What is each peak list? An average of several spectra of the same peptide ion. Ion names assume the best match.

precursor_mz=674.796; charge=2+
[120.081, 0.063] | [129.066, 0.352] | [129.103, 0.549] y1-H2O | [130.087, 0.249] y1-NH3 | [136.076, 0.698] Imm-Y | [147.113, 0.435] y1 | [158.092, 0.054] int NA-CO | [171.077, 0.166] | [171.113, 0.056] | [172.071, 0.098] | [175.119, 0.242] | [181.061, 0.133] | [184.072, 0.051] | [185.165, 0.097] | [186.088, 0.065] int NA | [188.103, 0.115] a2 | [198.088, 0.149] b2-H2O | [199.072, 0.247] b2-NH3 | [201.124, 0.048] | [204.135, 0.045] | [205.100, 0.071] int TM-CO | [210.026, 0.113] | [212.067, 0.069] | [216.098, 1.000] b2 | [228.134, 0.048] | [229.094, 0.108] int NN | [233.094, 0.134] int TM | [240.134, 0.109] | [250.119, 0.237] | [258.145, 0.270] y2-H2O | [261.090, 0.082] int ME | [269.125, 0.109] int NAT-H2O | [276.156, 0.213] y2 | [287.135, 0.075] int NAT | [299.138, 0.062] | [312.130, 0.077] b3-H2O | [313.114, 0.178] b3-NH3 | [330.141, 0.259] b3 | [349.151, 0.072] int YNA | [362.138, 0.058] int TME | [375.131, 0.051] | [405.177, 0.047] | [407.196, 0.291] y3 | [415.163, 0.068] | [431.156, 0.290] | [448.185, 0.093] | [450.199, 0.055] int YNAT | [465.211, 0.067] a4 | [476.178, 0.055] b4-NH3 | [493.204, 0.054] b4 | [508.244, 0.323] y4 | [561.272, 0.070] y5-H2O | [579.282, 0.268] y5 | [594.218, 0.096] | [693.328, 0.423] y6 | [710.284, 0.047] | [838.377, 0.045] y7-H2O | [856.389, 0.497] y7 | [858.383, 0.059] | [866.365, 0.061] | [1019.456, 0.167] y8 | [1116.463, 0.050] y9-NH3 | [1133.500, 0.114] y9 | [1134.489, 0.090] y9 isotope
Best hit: TNNYYNATMEK (99%)
PTMs: none; Molecular formula: C57H85N15O21S; Monoisotopic mass: 1347.5765 Da

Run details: Species sampled: Escherichia coli. The technique used to fragment the peptides was HCD.